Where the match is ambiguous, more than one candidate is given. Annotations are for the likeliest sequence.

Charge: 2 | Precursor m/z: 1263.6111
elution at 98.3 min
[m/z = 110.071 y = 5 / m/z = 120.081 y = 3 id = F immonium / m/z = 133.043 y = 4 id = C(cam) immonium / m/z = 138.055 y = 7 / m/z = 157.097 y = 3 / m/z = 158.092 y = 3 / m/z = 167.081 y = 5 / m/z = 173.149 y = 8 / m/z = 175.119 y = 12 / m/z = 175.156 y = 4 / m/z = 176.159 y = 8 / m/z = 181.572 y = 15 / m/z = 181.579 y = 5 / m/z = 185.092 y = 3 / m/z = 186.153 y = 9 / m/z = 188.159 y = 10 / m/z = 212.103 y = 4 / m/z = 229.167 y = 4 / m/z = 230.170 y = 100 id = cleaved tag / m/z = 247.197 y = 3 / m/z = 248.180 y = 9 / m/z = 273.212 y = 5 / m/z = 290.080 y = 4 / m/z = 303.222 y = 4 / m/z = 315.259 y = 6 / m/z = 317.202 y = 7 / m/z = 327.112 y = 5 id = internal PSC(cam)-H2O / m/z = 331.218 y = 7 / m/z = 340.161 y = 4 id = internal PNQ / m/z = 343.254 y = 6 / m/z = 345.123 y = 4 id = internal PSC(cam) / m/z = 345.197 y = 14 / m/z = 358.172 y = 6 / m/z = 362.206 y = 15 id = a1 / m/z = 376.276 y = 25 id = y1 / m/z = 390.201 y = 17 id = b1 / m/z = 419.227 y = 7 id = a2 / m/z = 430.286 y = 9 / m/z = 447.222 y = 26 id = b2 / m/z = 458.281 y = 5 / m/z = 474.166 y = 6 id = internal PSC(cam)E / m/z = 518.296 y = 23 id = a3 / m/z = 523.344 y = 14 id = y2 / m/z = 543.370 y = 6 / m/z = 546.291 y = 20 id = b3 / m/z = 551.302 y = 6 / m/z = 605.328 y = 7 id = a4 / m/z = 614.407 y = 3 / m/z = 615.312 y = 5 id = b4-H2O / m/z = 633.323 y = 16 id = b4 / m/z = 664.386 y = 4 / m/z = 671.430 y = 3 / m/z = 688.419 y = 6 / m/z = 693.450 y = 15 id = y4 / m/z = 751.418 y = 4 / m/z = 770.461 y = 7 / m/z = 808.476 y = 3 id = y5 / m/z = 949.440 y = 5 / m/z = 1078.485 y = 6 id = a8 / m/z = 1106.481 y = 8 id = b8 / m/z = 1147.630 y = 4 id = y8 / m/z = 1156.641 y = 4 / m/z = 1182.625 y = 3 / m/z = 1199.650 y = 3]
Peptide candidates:
#1 (tmt)-C(cam)GVSPSC(cam)ELC(cam)PNQDGIFK(tmt), 99%
PTMs: a TMT 6/10/11-plex tag on the N-terminus, carbamidomethylation on C1, carbamidomethylation on C7, carbamidomethylation on C10 and a TMT 6/10/11-plex tag on K18
Chemical formula: C101[13C]8H174N26[15N]2O34S3
Mass error: -1.7 ppm
Explained intensity: 58%
Bond coverage: 10 of 17
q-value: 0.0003
Source protein: PHD finger protein 14 (Phf14, Q9D4H9)
Species: Mus musculus
Measured neutral mass: 2525.208 Da
Stretches of unproven order: P5-E8, L9-C10, P11-Q13, G15-I16

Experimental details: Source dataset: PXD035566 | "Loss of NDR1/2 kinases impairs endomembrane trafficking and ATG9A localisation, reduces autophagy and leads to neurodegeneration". The sample was prepared from Mus musculus. Recorded for this sample: strain: C57BL/6J background; material: hippocampus; time: postnatal day 20; extract: total proteome (phospho-enrichment flow-through), high-pH reversed-phase fraction; tmt mix: 5 control and 5 Ndr1/2 double knockout hippocampi; fraction: high-pH fraction 4. Digestion: trypsin. MS/MS on Orbitrap Eclipse, fragmentation by HCD.